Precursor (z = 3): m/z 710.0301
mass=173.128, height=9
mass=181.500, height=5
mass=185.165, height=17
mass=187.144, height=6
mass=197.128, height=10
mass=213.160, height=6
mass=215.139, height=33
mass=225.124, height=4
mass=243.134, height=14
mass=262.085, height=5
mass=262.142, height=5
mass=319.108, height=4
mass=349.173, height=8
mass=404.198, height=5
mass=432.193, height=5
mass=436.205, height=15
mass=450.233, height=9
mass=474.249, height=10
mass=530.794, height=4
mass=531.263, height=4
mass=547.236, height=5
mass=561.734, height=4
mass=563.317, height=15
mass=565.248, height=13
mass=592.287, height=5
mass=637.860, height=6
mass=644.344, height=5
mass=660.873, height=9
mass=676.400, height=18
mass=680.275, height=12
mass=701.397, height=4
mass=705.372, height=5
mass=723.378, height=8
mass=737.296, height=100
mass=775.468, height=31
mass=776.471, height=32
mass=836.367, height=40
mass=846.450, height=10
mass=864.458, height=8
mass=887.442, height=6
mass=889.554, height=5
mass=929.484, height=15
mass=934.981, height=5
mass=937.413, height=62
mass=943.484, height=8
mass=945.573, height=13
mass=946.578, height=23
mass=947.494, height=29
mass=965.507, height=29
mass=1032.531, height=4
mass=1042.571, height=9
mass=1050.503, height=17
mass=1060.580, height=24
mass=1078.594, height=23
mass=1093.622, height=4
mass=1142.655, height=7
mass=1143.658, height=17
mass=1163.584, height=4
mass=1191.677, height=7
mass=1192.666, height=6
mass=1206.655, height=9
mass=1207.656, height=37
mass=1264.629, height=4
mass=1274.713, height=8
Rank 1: ELLGAGHSVTILTVGDESSDK - almost certain, 99%
Calculated monoisotopic mass: 2127.0695 Da
Mass error: -0.5 ppm
Protein's organism: Pisum sativum
Precursor neutral mass: 2127.068 Da
Stretches of unproven order: E1-L2, L3-V9, D20-K21
Marked peaks:
262.142 y2
349.173 y3
436.205 y4
565.248 y5
680.275 y6
737.296 y7
836.367 y8
937.413 y9
1050.503 y10
1163.584 y11
1264.629 y12
943.484 y19++
243.134 b2
864.458 b9
965.507 b10
1078.594 b11
1191.677 b12
547.236 y5-H2O
225.124 b2-H2O
846.450 b9-H2O
947.494 b10-H2O
474.249 b10-H2O++
1060.580 b11-H2O
530.794 b11-H2O++
1274.713 b13-H2O
637.860 b13-H2O++
215.139 a2

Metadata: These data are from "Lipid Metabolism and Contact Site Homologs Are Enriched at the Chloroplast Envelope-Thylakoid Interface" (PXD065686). The sample was prepared from Lathyrus oleraceus. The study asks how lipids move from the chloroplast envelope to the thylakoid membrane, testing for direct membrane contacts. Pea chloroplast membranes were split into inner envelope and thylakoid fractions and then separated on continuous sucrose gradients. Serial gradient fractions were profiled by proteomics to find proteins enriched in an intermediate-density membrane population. Recorded for this sample: material: chloroplast membrane fraction; extract: sucrose gradient membrane fraction, in-gel tryptic digest. For digestion, trypsin was used. What were the spectra measured on? Orbitrap Eclipse.